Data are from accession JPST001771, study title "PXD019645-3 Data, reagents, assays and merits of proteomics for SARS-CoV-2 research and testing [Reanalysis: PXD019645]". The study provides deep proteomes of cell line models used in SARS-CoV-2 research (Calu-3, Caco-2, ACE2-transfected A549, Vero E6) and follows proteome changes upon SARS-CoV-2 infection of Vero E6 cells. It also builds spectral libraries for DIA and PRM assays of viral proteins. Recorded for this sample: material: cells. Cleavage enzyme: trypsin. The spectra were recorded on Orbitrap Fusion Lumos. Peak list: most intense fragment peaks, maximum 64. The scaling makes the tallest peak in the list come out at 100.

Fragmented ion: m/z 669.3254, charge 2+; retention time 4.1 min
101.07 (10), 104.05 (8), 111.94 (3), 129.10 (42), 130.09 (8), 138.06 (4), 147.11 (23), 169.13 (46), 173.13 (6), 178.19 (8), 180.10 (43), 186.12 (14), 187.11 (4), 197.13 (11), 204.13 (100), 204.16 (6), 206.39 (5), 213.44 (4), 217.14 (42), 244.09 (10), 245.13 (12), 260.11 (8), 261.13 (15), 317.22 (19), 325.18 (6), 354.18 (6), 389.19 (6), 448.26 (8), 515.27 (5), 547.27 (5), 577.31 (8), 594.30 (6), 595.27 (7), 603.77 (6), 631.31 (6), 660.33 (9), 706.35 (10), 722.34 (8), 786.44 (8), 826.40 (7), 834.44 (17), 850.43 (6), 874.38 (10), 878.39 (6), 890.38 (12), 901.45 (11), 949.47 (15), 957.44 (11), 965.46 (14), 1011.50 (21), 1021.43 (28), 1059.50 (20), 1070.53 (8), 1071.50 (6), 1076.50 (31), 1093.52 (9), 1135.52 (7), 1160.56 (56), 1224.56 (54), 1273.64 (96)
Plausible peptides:
  LM(+15.99)QDKEEMIGK (highly likely, 85%)
  LMQDKEEM(+15.99)IGK (less likely, 10%)
Mass error: -0.3 ppm
Peak labels, assuming the first:
101.07 10 imm Q
104.05 8 imm M
111.94 3 none
129.10 42 y1-18
130.09 8 y1-17
138.06 4 none
147.11 23 y1
169.13 46 none
173.13 6 none
178.19 8 none
180.10 43 none
186.12 14 y2-18
187.11 4 y2-17
197.13 11 b2-64
204.13 100 y2
204.16 6 none
206.39 5 none
213.44 4 none
217.14 42 none
244.09 10 none
245.13 12 none
260.11 8 none
261.13 15 b2
317.22 19 y3
325.18 6 b3-64
354.18 6 none
389.19 6 b3
448.26 8 y4
515.27 5 none
547.27 5 none
577.31 8 y5
594.30 6 none
595.27 7 none
603.77 6 none
631.31 6 none
660.33 9 precursor-18^2+
706.35 10 y6
722.34 8 none
786.44 8 none
826.40 7 b7-64
834.44 17 y7
850.43 6 none
874.38 10 none
878.39 6 none
890.38 12 b7
901.45 11 none
949.47 15 y8
957.44 11 none
965.46 14 none
1011.50 21 none
1021.43 28 b8
1059.50 20 y9-18
1070.53 8 none
1071.50 6 none
1076.50 31 none
1093.52 9 none
1135.52 7 none
1160.56 56 y10-64
1224.56 54 y10
1273.64 96 none